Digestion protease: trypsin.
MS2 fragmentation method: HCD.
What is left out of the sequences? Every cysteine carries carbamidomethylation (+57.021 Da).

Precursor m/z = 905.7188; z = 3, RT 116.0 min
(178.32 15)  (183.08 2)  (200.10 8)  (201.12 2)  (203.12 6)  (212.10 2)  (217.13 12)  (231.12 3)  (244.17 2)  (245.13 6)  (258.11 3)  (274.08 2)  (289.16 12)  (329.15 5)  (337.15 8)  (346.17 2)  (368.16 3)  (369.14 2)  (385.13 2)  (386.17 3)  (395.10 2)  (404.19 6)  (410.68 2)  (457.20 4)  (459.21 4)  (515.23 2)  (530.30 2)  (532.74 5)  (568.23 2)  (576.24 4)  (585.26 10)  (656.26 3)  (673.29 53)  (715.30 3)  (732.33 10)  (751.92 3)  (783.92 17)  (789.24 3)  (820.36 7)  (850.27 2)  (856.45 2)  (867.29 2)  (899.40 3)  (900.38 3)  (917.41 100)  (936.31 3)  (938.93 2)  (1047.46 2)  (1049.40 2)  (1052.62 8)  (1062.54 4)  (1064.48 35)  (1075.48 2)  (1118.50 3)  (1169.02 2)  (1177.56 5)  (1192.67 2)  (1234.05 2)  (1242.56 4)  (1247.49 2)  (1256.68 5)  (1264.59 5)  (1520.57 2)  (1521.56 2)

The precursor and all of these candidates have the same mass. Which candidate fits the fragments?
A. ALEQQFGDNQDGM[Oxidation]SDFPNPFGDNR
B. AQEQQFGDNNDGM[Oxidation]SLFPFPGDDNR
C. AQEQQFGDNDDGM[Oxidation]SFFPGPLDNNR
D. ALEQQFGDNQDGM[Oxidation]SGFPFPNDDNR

B.

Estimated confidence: almost certain
What each peak is: {"b2-NH3+": 183.08, "b2+": 200.10, "internal-SL": 201.12, "internal-FP-CO": 217.13, "internal-FP": 245.13, "internal-QE": 258.11, "y2+": 289.16, "b3+": 329.15, "y6++": 337.15, "internal-QEQ-H2O": 368.16, "internal-PGDD": 385.13, "internal-QEQ": 386.17, "y3+": 404.19, "y7++": 410.68, "b4+": 457.20, "y8++": 459.21, "y9++": 532.74, "b5-NH3+": 568.23, "y5+": 576.24, "b5+": 585.26, "y6-NH3+": 656.26, "y6+": 673.29, "b6-NH3+": 715.30, "b6+": 732.33, "y7+": 820.36, "y8-H2O+": 899.40, "y8-NH3+": 900.38, "y8+": 917.41, "y9-NH3+": 1047.46, "y9+": 1064.48, "y10+": 1177.56, "b11+": 1247.49, "y11+": 1264.59, "b14-H2O+": 1520.57, "b14-NH3+": 1521.56}